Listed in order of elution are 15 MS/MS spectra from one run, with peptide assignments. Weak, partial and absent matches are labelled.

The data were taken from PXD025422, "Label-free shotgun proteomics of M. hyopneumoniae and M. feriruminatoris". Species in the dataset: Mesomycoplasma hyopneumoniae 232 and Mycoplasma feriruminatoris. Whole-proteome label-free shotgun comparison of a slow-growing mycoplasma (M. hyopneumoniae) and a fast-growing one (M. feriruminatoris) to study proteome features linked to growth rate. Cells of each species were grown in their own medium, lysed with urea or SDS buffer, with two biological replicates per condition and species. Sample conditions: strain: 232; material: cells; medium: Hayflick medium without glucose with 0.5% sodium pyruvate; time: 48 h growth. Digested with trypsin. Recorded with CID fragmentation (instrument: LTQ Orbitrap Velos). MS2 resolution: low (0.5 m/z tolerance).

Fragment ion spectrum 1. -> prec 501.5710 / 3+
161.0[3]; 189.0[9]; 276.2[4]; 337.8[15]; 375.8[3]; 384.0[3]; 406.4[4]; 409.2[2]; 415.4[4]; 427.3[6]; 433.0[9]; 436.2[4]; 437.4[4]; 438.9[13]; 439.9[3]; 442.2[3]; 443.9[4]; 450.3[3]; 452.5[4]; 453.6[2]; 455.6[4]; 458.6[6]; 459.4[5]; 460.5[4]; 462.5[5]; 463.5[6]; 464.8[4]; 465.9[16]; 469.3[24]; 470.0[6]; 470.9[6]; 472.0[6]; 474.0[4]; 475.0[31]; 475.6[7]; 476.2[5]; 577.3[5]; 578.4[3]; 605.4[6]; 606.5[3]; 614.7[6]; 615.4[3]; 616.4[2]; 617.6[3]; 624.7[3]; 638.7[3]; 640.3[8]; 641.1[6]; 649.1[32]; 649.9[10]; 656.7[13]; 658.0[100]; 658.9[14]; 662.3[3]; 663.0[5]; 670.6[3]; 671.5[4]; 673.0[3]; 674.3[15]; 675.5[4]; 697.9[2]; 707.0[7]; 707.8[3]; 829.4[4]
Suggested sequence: TSPKGEDNPTAEEK (98%)
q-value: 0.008
From protein: DNA-directed RNA polymerase subunit beta (rpoB, Q5ZZS1)
Organism: Mesomycoplasma hyopneumoniae
Precursor neutral mass: 1501.691 Da
Ion assignments: 161.0 (a2); 189.0 (b2); 276.2 (y2); 337.8 (y6²⁺); 433.0 (y12-H2O³⁺); 438.9 (y12³⁺); 577.3 (y5); 658.0 (y12²⁺); 674.3 (y6); 675.5 (y6 13C); 829.4 (b8)

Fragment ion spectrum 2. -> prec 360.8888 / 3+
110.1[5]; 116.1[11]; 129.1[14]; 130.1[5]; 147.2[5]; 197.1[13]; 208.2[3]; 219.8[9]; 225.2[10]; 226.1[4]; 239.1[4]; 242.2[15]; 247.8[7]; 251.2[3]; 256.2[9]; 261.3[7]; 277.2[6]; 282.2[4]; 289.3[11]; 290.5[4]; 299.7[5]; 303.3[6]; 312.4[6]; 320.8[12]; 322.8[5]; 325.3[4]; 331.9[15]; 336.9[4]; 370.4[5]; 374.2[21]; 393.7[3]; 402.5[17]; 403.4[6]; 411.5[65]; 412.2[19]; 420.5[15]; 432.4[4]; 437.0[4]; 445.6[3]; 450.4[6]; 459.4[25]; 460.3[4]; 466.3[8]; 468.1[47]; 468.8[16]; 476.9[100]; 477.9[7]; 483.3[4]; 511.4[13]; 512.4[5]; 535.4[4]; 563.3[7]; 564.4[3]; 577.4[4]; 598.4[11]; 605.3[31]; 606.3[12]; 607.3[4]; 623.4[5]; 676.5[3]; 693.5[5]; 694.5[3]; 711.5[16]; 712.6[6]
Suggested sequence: KIQISHLNK (99%)
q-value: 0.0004
From protein: Phosphotriesterase-related protein (mhp389, Q600R5)
Organism: Mesomycoplasma hyopneumoniae
Precursor neutral mass: 1079.645 Da
Ion assignments: 110.1 (Imm-H); 129.1 (y1-H2O); 147.2 (y1); 225.2 (b2-NH3); 242.2 (b2 or b4²⁺); 256.2 (y4²⁺); 261.3 (y2); 299.7 (y5²⁺); 370.4 (b3); 374.2 (y3); 420.5 (y7²⁺); 468.1 (b8²⁺); 476.9 (y8²⁺); 483.3 (b4); 511.4 (y4); 512.4 (y4 13C); 598.4 (y5); 711.5 (y6); 712.6 (y6 13C)

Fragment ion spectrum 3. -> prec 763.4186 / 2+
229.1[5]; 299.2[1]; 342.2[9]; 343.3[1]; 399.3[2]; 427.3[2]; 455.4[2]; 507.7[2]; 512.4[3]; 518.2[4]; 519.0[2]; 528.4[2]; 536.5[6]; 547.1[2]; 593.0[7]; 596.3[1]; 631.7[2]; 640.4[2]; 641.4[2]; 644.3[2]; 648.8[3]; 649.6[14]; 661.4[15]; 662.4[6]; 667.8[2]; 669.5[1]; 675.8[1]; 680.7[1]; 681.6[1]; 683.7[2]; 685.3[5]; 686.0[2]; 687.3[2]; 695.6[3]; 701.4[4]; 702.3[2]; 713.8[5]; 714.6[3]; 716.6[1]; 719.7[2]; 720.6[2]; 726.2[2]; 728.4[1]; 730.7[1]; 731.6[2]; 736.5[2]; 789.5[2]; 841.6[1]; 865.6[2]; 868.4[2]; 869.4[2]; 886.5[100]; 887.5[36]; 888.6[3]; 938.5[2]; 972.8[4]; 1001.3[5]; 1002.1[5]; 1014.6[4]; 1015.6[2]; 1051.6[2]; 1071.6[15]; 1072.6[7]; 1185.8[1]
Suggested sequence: VELIGKPQPSSQSR (99%)
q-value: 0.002
From protein: DUF1410 domain-containing protein (mhp447, Q600K8)
Organism: Mesomycoplasma hyopneumoniae
Precursor neutral mass: 1524.823 Da
Ion assignments: 229.1 (b2); 342.2 (b3); 427.3 (a4); 455.4 (b4); 512.4 (b5); 536.5 (y10²⁺); 593.0 (y11²⁺); 640.4 (b6); 649.6 (y12²⁺); 661.4 (y6); 662.4 (y6 13C); 720.6 (b7-NH3); 865.6 (b8); 868.4 (y8-H2O); 886.5 (y8); 887.5 (y8 13C); 1014.6 (y9); 1015.6 (y9 13C); 1071.6 (y10); 1072.6 (y10 13C)

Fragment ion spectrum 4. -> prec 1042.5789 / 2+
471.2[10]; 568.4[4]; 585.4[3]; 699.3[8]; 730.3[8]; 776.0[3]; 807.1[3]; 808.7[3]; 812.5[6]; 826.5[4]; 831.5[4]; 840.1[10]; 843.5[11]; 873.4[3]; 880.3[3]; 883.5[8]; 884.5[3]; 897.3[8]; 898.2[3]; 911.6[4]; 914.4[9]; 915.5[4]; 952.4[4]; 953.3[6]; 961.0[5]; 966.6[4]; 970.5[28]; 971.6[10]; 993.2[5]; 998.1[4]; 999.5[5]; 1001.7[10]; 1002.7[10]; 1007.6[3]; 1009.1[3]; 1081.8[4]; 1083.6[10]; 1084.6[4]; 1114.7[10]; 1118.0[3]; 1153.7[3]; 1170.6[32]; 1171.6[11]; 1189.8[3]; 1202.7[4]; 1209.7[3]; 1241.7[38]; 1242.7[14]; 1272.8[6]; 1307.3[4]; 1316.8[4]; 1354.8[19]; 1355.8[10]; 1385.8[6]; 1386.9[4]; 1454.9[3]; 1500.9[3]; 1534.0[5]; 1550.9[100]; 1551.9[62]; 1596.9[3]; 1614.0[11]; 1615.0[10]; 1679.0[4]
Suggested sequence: YQNKPVIASISALNNPNLK (50%); else YQNKPVLASISALNNPNLK (50%)
Precursor neutral mass: 2083.143 Da
Ion assignments, taking the likeliest candidate: 471.2 (y4); 568.4 (y5-NH3); 585.4 (y5); 699.3 (y6); 730.3 (b6); 776.0 (y15²⁺); 812.5 (y7); 826.5 (b7-NH3); 840.1 (y16²⁺); 843.5 (b7); 883.5 (y8); 884.5 (y8 13C); 914.4 (b8); 915.5 (b8 13C); 970.5 (y9); 971.6 (y9 13C); 1001.7 (b9); 1083.6 (y10); 1084.6 (y10 13C); 1114.7 (b10); 1153.7 (y11-NH3); 1170.6 (y11); 1171.6 (y11 13C); 1241.7 (y12); 1242.7 (y12 13C); 1272.8 (b12); 1354.8 (y13); 1355.8 (y13 13C); 1385.8 (b13); 1386.9 (b13 13C); 1550.9 (y15); 1551.9 (y15 13C); 1596.9 (b15-NH3); 1614.0 (b15); 1615.0 (b15 13C); 1679.0 (y16)

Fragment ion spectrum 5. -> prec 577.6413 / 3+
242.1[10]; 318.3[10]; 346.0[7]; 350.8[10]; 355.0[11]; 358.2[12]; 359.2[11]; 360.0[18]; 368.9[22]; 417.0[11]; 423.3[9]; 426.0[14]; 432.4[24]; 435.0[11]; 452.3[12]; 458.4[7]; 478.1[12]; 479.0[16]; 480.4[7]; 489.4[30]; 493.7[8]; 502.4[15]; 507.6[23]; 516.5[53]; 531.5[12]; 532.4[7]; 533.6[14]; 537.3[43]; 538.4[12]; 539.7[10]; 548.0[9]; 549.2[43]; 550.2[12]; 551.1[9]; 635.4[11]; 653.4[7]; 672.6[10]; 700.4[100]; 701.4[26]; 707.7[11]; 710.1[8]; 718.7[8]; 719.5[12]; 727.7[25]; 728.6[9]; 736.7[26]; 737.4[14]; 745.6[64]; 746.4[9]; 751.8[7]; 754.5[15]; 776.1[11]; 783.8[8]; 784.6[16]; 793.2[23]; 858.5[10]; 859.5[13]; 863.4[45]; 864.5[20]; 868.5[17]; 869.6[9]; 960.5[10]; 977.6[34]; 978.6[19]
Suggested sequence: KLPLNSTNYYNYLK (99%)
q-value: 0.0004
From protein: Oligopeptidase F (pepF, Q600D5)
Organism: Mesomycoplasma hyopneumoniae
Precursor neutral mass: 1729.902 Da
Ion assignments: 350.8 (y5²⁺); 368.9 (b7-H2O²⁺); 423.3 (y3); 432.4 (y6²⁺); 435.0 (b8²⁺); 452.3 (b4); 480.4 (y7-H2O²⁺); 489.4 (y7²⁺); 516.5 (b9²⁺); 537.3 (y4); 538.4 (y4 13C); 635.4 (b6-H2O); 653.4 (b6); 700.4 (y5); 701.4 (y5 13C); 745.6 (y12²⁺); 754.5 (b7); 783.8 (b13-H2O²⁺); 793.2 (b13²⁺ or y13-H2O²⁺); 863.4 (y6); 864.5 (y6 13C); 868.5 (b8); 869.6 (b8 13C); 960.5 (y7-NH3); 977.6 (y7); 978.6 (y7 13C)

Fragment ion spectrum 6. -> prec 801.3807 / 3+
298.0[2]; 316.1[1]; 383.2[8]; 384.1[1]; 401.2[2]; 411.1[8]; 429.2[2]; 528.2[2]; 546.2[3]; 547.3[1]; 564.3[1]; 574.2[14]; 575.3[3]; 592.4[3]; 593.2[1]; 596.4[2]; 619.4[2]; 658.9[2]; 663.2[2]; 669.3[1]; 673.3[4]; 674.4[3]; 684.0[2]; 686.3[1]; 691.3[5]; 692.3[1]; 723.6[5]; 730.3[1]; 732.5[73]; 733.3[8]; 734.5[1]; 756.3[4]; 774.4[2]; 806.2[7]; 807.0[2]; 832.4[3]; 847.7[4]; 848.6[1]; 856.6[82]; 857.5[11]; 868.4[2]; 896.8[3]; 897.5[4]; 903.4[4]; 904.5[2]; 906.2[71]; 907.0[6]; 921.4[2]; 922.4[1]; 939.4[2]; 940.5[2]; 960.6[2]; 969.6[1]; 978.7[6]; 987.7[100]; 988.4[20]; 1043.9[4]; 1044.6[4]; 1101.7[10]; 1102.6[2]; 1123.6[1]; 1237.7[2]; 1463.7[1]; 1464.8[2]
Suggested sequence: EADIYVTFPENYQVHTYANK (99%)
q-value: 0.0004
From protein: Trigger factor (tig, Q601G9)
Organism: Mesomycoplasma hyopneumoniae
Precursor neutral mass: 2401.120 Da
Ion assignments: 401.2 (a4); 411.1 (b4-H2O); 429.2 (b4); 574.2 (b5-H2O or b10-H2O²⁺); 592.4 (b5); 593.2 (b5 13C); 619.4 (y10²⁺); 658.9 (y16³⁺); 673.3 (b6-H2O); 674.4 (b6-H2O 13C); 691.3 (b6); 692.3 (b6 13C); 723.6 (y12-H2O²⁺); 732.5 (y12²⁺); 774.4 (b7-H2O); 806.2 (y13²⁺); 832.4 (y7); 856.6 (y14²⁺); 906.2 (y15²⁺); 921.4 (b8-H2O); 922.4 (b8-H2O 13C); 987.7 (y16²⁺); 1043.9 (y17²⁺); 1101.7 (y18²⁺); 1463.7 (y12)

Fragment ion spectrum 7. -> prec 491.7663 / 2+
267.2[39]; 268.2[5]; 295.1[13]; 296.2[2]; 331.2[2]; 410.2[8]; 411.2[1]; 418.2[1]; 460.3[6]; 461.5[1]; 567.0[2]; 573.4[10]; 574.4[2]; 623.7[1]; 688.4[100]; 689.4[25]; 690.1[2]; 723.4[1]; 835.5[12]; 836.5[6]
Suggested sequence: FFDLEALK (99%)
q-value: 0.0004
From protein: Uncharacterized protein (mhp493, Q600G2)
Organism: Mesomycoplasma hyopneumoniae
Precursor neutral mass: 981.518 Da
Ion assignments: 267.2 (a2); 295.1 (b2); 331.2 (y3); 410.2 (b3); 411.2 (b3 13C); 460.3 (y4); 461.5 (y4 13C); 573.4 (y5); 574.4 (y5 13C); 688.4 (y6); 689.4 (y6 13C); 723.4 (b6); 835.5 (y7); 836.5 (b7)

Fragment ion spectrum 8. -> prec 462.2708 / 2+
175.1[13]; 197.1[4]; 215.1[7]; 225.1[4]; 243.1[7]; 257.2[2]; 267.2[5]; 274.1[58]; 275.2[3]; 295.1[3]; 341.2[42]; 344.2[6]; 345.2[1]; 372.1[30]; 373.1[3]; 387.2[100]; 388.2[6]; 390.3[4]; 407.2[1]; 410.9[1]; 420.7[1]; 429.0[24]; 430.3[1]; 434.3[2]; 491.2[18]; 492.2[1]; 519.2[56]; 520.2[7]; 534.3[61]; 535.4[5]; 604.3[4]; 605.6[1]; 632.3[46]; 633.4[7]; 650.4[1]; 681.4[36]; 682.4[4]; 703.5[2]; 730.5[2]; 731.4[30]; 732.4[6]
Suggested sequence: ELFFLVR (99%)
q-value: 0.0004
From protein: Uncharacterized protein (mhp479, Q600H6)
Organism: Mesomycoplasma hyopneumoniae
Precursor neutral mass: 922.527 Da
Ion assignments: 175.1 (y1); 215.1 (a2); 225.1 (b2-H2O); 243.1 (b2); 274.1 (y2); 341.2 (y5²⁺); 372.1 (b3-H2O); 387.2 (y3); 388.2 (y3 13C); 390.3 (b3); 519.2 (b4-H2O); 520.2 (b4-H2O 13C); 534.3 (y4); 535.4 (y4 13C); 632.3 (b5-H2O); 633.4 (b5-H2O 13C); 650.4 (b5); 681.4 (y5); 682.4 (y5 13C); 731.4 (b6-H2O)

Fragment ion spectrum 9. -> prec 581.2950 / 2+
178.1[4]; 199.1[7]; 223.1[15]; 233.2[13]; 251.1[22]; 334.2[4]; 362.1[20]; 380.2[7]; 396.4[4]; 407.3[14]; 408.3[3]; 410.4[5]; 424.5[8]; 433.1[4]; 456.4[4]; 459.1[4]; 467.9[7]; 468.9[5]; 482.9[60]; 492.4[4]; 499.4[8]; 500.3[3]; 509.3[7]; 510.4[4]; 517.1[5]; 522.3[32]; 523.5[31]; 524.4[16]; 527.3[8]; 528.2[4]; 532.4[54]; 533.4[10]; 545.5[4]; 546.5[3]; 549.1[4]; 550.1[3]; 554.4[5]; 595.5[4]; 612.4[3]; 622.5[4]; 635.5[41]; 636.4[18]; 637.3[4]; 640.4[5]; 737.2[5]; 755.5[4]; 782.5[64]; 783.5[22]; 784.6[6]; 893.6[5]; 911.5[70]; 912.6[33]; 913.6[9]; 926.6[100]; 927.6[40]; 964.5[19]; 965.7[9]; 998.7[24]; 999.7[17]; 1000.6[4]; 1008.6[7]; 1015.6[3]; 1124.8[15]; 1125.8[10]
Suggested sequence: YSEFIDFLK (99%)
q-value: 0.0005
From protein: Uncharacterized protein (mhp539, Q600B7)
Organism: Mesomycoplasma hyopneumoniae
Precursor neutral mass: 1160.575 Da
Ion assignments: 223.1 (a2); 233.2 (b2-H2O); 251.1 (b2); 362.1 (b3-H2O); 380.2 (b3); 407.3 (y3); 408.3 (y3 13C); 456.4 (y7²⁺); 509.3 (b4-H2O); 522.3 (y4); 527.3 (b4); 612.4 (a5); 622.5 (b5-H2O); 635.5 (y5); 636.4 (y5 13C); 640.4 (b5); 755.5 (b6); 782.5 (y6); 783.5 (y6 13C); 911.5 (y7); 912.6 (y7 13C); 998.7 (y8); 999.7 (y8 13C); 1015.6 (b8)

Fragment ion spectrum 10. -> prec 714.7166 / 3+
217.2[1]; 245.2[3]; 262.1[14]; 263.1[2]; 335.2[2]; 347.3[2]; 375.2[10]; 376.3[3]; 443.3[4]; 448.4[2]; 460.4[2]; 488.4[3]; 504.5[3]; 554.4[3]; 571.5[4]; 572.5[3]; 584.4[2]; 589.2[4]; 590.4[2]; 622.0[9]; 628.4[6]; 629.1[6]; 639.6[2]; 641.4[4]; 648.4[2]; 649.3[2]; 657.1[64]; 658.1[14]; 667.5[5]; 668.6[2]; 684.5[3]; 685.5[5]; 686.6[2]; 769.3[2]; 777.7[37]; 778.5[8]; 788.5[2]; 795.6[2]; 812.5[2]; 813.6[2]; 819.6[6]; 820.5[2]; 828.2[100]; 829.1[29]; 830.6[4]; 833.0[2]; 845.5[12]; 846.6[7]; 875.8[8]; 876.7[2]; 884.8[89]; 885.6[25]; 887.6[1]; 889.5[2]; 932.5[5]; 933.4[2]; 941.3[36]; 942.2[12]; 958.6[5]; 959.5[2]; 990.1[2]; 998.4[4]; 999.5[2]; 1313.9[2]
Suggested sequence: FNILTLQGPSLIGFHNNEK (99%)
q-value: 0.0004
From protein: Lipoprotein (mhp377, Q600S7)
Organism: Mesomycoplasma hyopneumoniae
Precursor neutral mass: 2141.128 Da
Ion assignments: 245.2 (b2-NH3); 262.1 (b2); 375.2 (b3); 376.3 (b3 13C); 488.4 (b4); 504.5 (y4); 589.2 (b5); 622.0 (y17-H2O³⁺); 628.4 (y11²⁺); 641.4 (y5); 657.1 (y12²⁺); 684.5 (b6-H2O); 685.5 (b6-NH3); 686.6 (b6-NH3 13C); 777.7 (y14²⁺); 813.6 (b7-NH3); 828.2 (y15²⁺); 830.6 (b7); 845.5 (y7); 846.6 (y7 13C); 884.8 (y16²⁺); 941.3 (y17²⁺); 958.6 (y8); 959.5 (y8 13C)

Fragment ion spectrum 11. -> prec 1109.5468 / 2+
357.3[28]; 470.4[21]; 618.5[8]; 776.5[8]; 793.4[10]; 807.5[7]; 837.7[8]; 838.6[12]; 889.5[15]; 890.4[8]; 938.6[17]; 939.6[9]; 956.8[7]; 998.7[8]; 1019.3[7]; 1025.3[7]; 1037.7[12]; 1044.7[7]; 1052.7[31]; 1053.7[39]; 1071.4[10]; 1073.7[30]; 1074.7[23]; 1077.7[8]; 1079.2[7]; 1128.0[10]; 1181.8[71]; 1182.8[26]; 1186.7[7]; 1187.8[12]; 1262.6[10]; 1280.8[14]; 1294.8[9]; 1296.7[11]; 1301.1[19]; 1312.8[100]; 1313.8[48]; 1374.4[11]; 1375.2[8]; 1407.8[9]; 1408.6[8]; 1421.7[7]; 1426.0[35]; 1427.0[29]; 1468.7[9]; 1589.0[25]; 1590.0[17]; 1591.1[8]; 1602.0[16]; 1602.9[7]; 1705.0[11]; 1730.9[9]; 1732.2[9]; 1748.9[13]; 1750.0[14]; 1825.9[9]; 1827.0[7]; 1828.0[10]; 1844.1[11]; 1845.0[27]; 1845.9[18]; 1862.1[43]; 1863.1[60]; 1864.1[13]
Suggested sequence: LTDNADYLMENTGYFIPLK (90%)
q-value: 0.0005
From protein: Lipoprotein B (mhp390, Q600R4)
Organism: Mesomycoplasma hyopneumoniae
Precursor neutral mass: 2217.079 Da
Ion assignments: 357.3 (y3); 470.4 (y4); 776.5 (b7-NH3); 793.4 (b7); 837.7 (y7); 889.5 (b8-NH3); 890.4 (b8-NH3 13C); 938.6 (y8); 939.6 (y8 13C); 1037.7 (b9); 1052.7 (y9); 1181.8 (y10); 1182.8 (y10 13C); 1262.6 (b11-H2O); 1280.8 (b11); 1294.8 (y11-H2O); 1312.8 (y11); 1313.8 (y11 13C); 1421.7 (b13-NH3); 1426.0 (y12); 1427.0 (y12 13C); 1589.0 (y13); 1590.0 (y13 13C); 1602.0 (b14); 1602.9 (b14 13C); 1730.9 (b15-H2O); 1748.9 (b15); 1750.0 (b15 13C); 1845.0 (b16-NH3); 1845.9 (b16-NH3 13C); 1862.1 (b16); 1863.1 (b16 13C)

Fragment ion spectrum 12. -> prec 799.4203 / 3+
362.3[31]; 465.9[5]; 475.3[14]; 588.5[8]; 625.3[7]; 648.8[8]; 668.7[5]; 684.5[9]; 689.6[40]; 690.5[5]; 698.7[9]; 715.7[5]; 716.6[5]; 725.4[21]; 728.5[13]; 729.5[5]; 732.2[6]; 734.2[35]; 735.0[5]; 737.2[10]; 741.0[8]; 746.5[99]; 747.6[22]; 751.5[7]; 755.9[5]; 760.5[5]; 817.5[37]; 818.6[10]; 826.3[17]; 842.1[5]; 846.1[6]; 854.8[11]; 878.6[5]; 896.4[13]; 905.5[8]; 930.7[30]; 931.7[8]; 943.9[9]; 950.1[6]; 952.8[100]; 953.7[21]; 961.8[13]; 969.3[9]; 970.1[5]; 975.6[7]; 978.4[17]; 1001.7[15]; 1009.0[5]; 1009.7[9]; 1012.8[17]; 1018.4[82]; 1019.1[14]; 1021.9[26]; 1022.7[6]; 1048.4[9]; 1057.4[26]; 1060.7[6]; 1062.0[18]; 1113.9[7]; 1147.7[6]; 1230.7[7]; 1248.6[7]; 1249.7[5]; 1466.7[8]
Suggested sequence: AVIASGNTNFGDTFALAGTIISQK (99%)
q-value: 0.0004
From protein: Protein NrdI (nrdI, Q601P4)
Organism: Mesomycoplasma hyopneumoniae
Precursor neutral mass: 2395.239 Da
Ion assignments: 362.3 (y3); 465.9 (y9²⁺); 475.3 (y4); 588.5 (y5); 689.6 (y6); 690.5 (y6 13C); 698.7 (b14²⁺); 728.5 (y7-H2O); 734.2 (b15²⁺); 746.5 (y7); 747.6 (y7 13C); 817.5 (y8); 818.6 (y8 13C); 826.3 (b17²⁺); 842.1 (y16²⁺); 854.8 (b18²⁺); 930.7 (y9); 931.7 (y9 13C); 952.8 (b20-H2O²⁺); 961.8 (b20²⁺); 969.3 (y19-H2O²⁺); 975.6 (b10); 978.4 (y19²⁺); 1001.7 (y10); 1009.0 (b21-H2O²⁺); 1012.8 (y20-H2O²⁺); 1018.4 (b21²⁺); 1021.9 (y20²⁺); 1057.4 (y21²⁺); 1062.0 (b22²⁺); 1113.9 (y22²⁺); 1147.7 (b12); 1230.7 (b13-H2O); 1248.6 (b13); 1466.7 (b15)

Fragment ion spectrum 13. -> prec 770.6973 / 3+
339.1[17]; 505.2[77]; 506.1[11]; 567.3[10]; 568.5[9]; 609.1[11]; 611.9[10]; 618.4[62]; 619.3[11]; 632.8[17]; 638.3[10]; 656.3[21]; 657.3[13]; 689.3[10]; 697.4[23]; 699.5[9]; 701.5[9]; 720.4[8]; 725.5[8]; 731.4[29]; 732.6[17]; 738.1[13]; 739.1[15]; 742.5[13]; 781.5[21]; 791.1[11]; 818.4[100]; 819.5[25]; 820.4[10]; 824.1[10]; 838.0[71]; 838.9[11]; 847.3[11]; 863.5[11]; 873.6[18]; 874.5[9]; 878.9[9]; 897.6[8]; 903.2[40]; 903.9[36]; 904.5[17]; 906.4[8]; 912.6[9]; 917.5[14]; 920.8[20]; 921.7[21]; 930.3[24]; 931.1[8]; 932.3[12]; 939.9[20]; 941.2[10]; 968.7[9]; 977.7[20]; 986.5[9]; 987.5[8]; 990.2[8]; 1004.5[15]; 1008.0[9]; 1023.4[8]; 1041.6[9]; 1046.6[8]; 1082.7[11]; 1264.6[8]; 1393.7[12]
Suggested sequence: EVQIDASNFMEEVSILDQDK (99%)
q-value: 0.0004
From protein: Translation initiation factor IF-2 (infB, Q5ZZV6)
Organism: Mesomycoplasma hyopneumoniae
Precursor neutral mass: 2309.070 Da
Ion assignments: 505.2 (y4); 506.1 (y4 13C); 567.3 (b5-H2O); 618.4 (y5); 619.3 (y5 13C); 632.8 (b11²⁺); 638.3 (b6-H2O); 656.3 (b6); 697.4 (b12²⁺); 731.4 (y6); 781.5 (b14-H2O²⁺); 818.4 (y7); 819.5 (y7 13C); 838.0 (b15-H2O²⁺); 863.5 (y15²⁺); 903.2 (b16²⁺); 917.5 (y8); 920.8 (y16²⁺); 977.7 (y17²⁺); 986.5 (b9-H2O); 1004.5 (b9); 1041.6 (y18²⁺); 1046.6 (y9); 1264.6 (b11); 1393.7 (b12)

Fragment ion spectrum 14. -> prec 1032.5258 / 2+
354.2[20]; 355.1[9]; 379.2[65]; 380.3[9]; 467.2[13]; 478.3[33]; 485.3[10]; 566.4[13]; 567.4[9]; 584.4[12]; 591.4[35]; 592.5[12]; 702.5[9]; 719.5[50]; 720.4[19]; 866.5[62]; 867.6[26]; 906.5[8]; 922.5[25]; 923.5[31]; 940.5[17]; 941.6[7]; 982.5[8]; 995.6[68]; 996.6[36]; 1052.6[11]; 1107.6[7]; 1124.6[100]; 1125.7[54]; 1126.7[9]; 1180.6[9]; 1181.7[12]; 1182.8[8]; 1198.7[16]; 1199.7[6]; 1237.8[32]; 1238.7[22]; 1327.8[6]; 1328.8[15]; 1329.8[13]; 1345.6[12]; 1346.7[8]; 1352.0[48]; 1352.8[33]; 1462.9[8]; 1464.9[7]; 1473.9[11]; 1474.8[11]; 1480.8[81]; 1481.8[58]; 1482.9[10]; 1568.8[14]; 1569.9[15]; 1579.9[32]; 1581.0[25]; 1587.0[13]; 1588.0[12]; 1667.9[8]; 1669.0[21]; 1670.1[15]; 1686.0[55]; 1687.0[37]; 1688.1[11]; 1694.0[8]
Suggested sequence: ENQLVENLEEFQLVGFR (99%)
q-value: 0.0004
From protein: Acetate kinase (ackA, Q600F0)
Organism: Mesomycoplasma hyopneumoniae
Precursor neutral mass: 2063.037 Da
Ion assignments: 354.2 (b3-H2O); 379.2 (y3); 380.3 (y3 13C); 467.2 (b4-H2O); 478.3 (y4); 485.3 (b4); 566.4 (b5-H2O); 584.4 (b5); 591.4 (y5); 592.5 (y5 13C); 702.5 (y6-NH3); 719.5 (y6); 720.4 (y6 13C); 866.5 (y7); 867.6 (y7 13C); 922.5 (b8-H2O); 923.5 (b8-NH3); 940.5 (b8); 941.6 (b8 13C); 995.6 (y8); 996.6 (y8 13C); 1052.6 (b9-NH3); 1107.6 (y9-NH3); 1124.6 (y9); 1125.7 (y9 13C); 1180.6 (b10-H2O); 1181.7 (b10-NH3); 1182.8 (b10-NH3 13C); 1198.7 (b10); 1199.7 (b10 13C); 1237.8 (y10); 1238.7 (y10 13C); 1327.8 (b11-H2O); 1345.6 (b11); 1346.7 (b11 13C); 1462.9 (y12-H2O); 1480.8 (y12); 1481.8 (y12 13C); 1568.8 (b13-H2O); 1569.9 (b13-NH3); 1579.9 (y13); 1581.0 (y13 13C); 1587.0 (b13); 1588.0 (b13 13C); 1667.9 (b14-H2O); 1686.0 (b14); 1687.0 (b14 13C)

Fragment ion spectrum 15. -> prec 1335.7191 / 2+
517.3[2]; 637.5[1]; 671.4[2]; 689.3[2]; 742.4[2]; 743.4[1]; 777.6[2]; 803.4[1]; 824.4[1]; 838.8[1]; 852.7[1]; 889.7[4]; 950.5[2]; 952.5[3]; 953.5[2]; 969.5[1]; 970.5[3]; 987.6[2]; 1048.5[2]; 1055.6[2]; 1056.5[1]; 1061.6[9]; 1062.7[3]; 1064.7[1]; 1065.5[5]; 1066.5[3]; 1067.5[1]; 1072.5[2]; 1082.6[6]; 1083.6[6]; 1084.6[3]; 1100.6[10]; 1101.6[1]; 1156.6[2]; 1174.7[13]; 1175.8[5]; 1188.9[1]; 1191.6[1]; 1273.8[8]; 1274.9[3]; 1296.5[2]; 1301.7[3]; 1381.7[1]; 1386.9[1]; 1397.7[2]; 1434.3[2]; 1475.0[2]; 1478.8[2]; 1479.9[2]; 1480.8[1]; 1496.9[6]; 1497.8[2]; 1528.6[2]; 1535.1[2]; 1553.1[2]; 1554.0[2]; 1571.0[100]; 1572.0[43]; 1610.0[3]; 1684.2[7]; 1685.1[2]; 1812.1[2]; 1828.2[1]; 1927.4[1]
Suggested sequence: NLLDSNSDQIPSLVLGDLSTASVLAK (90%)
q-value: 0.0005
From protein: Lipoprotein B (mhp390, Q600R4)
Organism: Mesomycoplasma hyopneumoniae
Precursor neutral mass: 2669.424 Da
Ion assignments: 889.7 (y9); 970.5 (b9-NH3); 1061.6 (y11); 1062.7 (y11 13C); 1082.6 (b10-H2O); 1083.6 (b10-NH3); 1084.6 (b10-NH3 13C); 1100.6 (b10); 1101.6 (b10 13C); 1174.7 (y12); 1175.8 (y12 13C); 1273.8 (y13); 1274.9 (y13 13C); 1478.8 (b14-H2O); 1479.9 (b14-NH3); 1480.8 (b14-NH3 13C); 1496.9 (b14); 1497.8 (b14 13C); 1571.0 (y16); 1572.0 (y16 13C); 1610.0 (b15); 1684.2 (y17); 1685.1 (y17 13C)